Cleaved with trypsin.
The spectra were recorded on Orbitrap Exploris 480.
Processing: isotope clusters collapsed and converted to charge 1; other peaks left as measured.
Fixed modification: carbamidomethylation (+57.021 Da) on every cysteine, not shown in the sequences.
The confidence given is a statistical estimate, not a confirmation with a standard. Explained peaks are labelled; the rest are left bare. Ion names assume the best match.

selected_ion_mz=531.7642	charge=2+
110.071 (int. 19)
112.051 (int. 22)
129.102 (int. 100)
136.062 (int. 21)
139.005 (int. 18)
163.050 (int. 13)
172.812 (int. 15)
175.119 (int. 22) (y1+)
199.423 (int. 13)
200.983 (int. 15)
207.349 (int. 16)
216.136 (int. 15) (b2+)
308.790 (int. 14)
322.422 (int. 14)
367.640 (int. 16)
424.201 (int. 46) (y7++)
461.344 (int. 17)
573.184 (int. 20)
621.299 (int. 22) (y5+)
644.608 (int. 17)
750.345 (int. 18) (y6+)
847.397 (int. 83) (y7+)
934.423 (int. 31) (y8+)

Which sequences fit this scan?
KSPEYPEGR
Est. probability: 99%
Other possibilities: none found

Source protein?
Acetyl-CoA carboxylase 1 (ACACA, Q13085), residues 1667 to 1675.

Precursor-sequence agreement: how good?
From the calculated m/z, 531.7644, an error of -0.3 ppm follows.

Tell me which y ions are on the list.
y1, y5, y6, y7 and y8.